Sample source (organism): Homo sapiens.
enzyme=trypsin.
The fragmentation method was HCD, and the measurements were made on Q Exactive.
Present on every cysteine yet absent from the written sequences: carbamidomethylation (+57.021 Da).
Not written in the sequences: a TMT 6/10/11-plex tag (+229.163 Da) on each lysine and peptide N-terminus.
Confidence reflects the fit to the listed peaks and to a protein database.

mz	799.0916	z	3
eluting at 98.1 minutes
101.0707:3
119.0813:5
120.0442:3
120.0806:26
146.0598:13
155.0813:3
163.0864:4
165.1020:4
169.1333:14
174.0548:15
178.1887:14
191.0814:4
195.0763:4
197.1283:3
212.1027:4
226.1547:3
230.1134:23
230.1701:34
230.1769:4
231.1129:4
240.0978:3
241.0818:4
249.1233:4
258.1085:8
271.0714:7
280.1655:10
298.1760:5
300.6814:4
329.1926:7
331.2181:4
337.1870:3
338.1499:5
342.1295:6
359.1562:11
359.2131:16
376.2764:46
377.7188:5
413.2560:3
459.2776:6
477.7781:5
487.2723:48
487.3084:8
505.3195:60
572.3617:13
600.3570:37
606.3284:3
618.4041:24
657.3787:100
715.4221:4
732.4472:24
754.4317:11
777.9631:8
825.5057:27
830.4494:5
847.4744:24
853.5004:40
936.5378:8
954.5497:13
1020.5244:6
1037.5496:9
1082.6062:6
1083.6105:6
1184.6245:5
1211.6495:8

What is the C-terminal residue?
The residue is lysine (K).

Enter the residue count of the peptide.
Residues: 16.

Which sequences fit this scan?
EQLGPVTQEFW[+3.9949]DNLEK (confidence 0.90)

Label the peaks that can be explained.
376.28  y1
505.32  y2
618.40  y3
732.45  y4
847.47  y5
1037.55  y6
1184.62  y7
359.21  b1
487.27  b2
600.36  b3
657.38  b4
754.43  b5
853.50  b6
954.55  b7
1082.61  b8
1211.65  b9
487.31  y2-H2O
715.42  y4-NH3
830.45  y5-NH3
1020.52  y6-NH3
936.54  b7-H2O
331.22  a1
459.28  a2
572.36  a3
825.51  a6
155.08  GP internal
169.13  PV-CO internal
197.13  PV internal
212.10  TQ-H2O internal
230.11  TQ internal
240.10  QE-H2O internal
258.11  QE internal
280.17  PVT-H2O internal
298.18  PVT internal
338.15  FW[+3.9949] internal
359.16  TQE internal
101.07  Imm-Q
120.08  Imm-F
230.17  intact tag
1083.61  b8 isotope

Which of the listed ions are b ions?
b1, b2, b3, b4, b5, b6, b7, b8 and b9.

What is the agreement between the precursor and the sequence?
The mass error is +2.4 ppm, as the calculated m/z is 799.0897.

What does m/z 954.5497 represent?
m/z 954.5497 is b7: the first 7 residues (EQLGPVT), charge 1+.

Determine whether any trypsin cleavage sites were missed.
Zero.